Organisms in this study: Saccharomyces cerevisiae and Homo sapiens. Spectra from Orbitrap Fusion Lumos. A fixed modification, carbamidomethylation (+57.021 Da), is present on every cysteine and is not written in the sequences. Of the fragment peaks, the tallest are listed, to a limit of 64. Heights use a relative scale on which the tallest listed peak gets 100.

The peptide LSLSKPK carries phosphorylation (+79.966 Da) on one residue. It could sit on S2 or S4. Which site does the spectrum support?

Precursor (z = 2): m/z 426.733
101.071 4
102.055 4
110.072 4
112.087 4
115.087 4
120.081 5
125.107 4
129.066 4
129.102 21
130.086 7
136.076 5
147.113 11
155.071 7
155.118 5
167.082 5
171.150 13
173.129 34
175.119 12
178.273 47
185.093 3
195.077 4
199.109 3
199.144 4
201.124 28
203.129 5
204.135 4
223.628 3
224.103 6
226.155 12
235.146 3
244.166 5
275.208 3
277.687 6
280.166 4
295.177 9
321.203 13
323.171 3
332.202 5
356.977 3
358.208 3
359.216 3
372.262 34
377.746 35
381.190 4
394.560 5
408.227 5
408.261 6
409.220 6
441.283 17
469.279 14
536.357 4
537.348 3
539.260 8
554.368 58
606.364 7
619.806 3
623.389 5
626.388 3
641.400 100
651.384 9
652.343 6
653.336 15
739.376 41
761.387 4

The site is S4, and the peptide is written LSLS(+79.97)KPK. S4 accounts for b2 at 201.124, y4 at 539.260 and y5 at 652.343, which S2 cannot do.

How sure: 99%
Peak assignments: 641.400 = y6-H3PO4; 554.368 = y5-H3PO4; 739.376 = y6; 377.746 = parent-H3PO4++; 372.262 = y3; 173.129 = a2; 201.124 = b2; 129.102 = y1-H2O; 441.283 = y4-H3PO4; 321.203 = y6-H3PO4++; 226.155 = y2-H2O; 147.113 = y1; 539.260 = y4; 130.086 = y1-NH3; 277.687 = y5-H3PO4++; 652.343 = y5; 244.166 = y2